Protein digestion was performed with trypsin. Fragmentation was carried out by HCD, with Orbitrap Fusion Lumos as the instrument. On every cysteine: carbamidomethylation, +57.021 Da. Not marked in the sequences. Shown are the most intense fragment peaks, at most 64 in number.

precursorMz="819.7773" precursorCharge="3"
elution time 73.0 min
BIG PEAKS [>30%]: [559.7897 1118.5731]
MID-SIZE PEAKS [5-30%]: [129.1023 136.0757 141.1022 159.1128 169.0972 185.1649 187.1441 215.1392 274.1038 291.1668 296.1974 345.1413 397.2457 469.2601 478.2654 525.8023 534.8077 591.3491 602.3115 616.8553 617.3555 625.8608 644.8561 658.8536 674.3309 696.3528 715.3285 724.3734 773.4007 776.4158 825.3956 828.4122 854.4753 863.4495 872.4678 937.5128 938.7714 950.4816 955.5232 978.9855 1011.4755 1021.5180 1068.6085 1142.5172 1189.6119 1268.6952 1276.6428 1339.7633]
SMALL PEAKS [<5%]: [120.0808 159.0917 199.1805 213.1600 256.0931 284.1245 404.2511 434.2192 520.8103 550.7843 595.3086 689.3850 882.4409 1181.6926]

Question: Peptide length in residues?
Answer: Length: 24 residues.

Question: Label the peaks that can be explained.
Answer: {"129.10": "y1-H2O+", "141.10": "int. AP-CO", "169.10": "int. AP", "185.16": "int. VI-CO", "187.14": "int. IT-CO", "213.16": "int. VI", "215.14": "int. IT", "256.09": "int. SGE-H2O", "274.10": "int. SGE", "291.17": "y3+", "404.25": "y4+", "469.26": "b8-H2O++", "478.27": "b8++", "525.80": "b9-H2O++", "534.81": "b9++", "550.78": "y12-H2O++", "559.79": "y12++", "591.35": "b10++", "595.31": "y13++", "625.86": "b11-H2O++", "689.39": "y7+", "776.42": "y8+", "854.48": "b7+", "863.45": "y9+", "937.51": "b8-H2O+", "950.48": "y10+", "955.52": "b8+", "1021.52": "y11+", "1068.61": "b9+", "1118.57": "y12+", "1181.69": "b10+", "1189.61": "y13+", "1276.64": "y14+", "1339.76": "b12+"}

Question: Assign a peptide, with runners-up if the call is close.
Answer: QLDRDLITILSAPASSSGEVISGK - 0.98
Likely also present: SVDSIHKELGHIMWEYVGMAR, charge 3, m/z 820.07; its peaks: y4+ 434.22, y6+ 696.35, y7+ 825.40, y8+ 1011.48, y9+ 1142.52